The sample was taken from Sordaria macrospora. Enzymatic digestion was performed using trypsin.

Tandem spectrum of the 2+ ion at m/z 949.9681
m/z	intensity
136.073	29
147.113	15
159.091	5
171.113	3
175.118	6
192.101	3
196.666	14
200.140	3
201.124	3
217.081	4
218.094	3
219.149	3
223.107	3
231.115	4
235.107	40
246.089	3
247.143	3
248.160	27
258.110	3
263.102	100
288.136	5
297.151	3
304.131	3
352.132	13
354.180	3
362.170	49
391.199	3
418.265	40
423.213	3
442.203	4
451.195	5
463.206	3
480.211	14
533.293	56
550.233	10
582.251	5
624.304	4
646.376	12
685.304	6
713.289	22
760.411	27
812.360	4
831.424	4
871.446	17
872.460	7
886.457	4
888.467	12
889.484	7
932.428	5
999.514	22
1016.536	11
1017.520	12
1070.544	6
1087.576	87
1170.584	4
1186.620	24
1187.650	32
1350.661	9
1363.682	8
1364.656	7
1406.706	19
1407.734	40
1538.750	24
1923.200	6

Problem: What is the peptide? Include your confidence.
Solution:
1. DFVMGYVAQQNLN[Deamidated]GITK 99%

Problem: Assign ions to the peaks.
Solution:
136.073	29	imm(Y)
147.113	15	y1
159.091	5	?
171.113	3	VA internal
175.118	6	?
192.101	3	?
196.666	14	?
200.140	3	?
201.124	3	?
217.081	4	?
218.094	3	?
219.149	3	FV-CO internal
223.107	3	?
231.115	4	VM internal
235.107	40	a2
246.089	3	?
247.143	3	FV internal
248.160	27	y2
258.110	3	?
263.102	100	b2
288.136	5	VMG internal
297.151	3	?
304.131	3	?
352.132	13	MGY internal
354.180	3	?
362.170	49	b3
391.199	3	GYVA internal
418.265	40	y4
423.213	3	?
442.203	4	AQQN internal
451.195	5	?
463.206	3	?
480.211	14	?
533.293	56	y5
550.233	10	b5
582.251	5	?
624.304	4	?
646.376	12	y6
685.304	6	a6
713.289	22	b6
760.411	27	y7
812.360	4	b7
831.424	4	?
871.446	17	y8-NH3
872.460	7	?
886.457	4	?
888.467	12	y8
889.484	7	?
932.428	5	?
999.514	22	y9-NH3
1016.536	11	y9
1017.520	12	?
1070.544	6	y10-NH3
1087.576	87	y10
1170.584	4	?
1186.620	24	y11
1187.650	32	?
1350.661	9	?
1363.682	8	?
1364.656	7	?
1406.706	19	y13
1407.734	40	?
1538.750	24	?
1923.200	6	?

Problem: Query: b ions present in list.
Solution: b2, b3, b5, b6 and b7.

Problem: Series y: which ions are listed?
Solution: y1, y2, y4, y5, y6, y7, y8, y9, y10, y11 and y13.

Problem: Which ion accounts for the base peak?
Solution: The ion b2 accounts for m/z 263.102: the first 2 residues (DF), charge 1+.

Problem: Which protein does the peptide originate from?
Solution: Orotidine 5'-phosphate decarboxylase (SMACR_07225, A0A8S8ZL45), residues 281 to 297.